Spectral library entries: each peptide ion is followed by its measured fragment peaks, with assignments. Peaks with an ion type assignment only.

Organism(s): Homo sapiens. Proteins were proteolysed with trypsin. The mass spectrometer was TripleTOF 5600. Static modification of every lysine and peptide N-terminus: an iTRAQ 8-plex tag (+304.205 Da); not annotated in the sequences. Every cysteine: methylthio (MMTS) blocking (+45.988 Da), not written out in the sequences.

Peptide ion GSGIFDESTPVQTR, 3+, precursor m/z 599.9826
'506.285' '100' "b3", '619.365' '72' "b4", '591.382' '38' "a4", '175.120' '32' "y1",
'766.444' '28' "b5", '305.212' '23' "cleaved tag", '362.231' '21' "b1", '158.093' '21' "y1-NH3",
'881.472' '20' "b6", '503.297' '19' "y4", '102.055' '15' "E immonium", '101.073' '13' "Q immonium",
'788.439' '11' "y7", '404.233' '11' "y3", '701.386' '11' "y6", '583.317' '11' "y5-NH3",
'300.675' '11' "y5++", '488.271' '10' "b3-H2O", '387.194' '10' "y3-NH3"
Probability correct: 0.99

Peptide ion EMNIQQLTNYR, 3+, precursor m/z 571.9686
'679.338' '100' "b3", '434.252' '81' "b1", '794.411' '47' "y6", '666.353' '42' "y5",
'553.268' '36' "y4", '565.292' '34' "b2", '792.430' '21' "b4", '136.077' '19' "Y immonium",
'452.227' '18' "y3", '158.090' '16' "y1-NH3", '338.184' '13' "y2", '922.466' '13' "y7",
'764.427' '12' "a4", '175.119' '12' "y1", '101.072' '11' "Q immonium", '777.396' '8' "y6-NH3",
'435.204' '7' "y3-NH3"
Probability correct: 0.99

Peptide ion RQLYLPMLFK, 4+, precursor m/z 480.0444
'451.318' '100' "y1", '598.377' '54' "y2", '865.529' '47' "b4", '1075.667' '44' "b6",
'978.606' '36' "b5", '603.844' '25' "b7++", '305.210' '21' "cleaved tag", '702.451' '13' "b3",
'674.466' '8' "a3"
Probability correct: 0.99

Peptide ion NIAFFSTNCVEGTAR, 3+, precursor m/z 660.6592
'603.380' '100' "b3", '419.254' '95' "b1", '532.342' '77' "b2", '404.227' '45' "y4",
'632.341' '38' "y6", '305.213' '31' "cleaved tag", '175.121' '19' "y1", '996.428' '17' "y9",
'1083.461' '14' "y10"
Probability correct: 0.99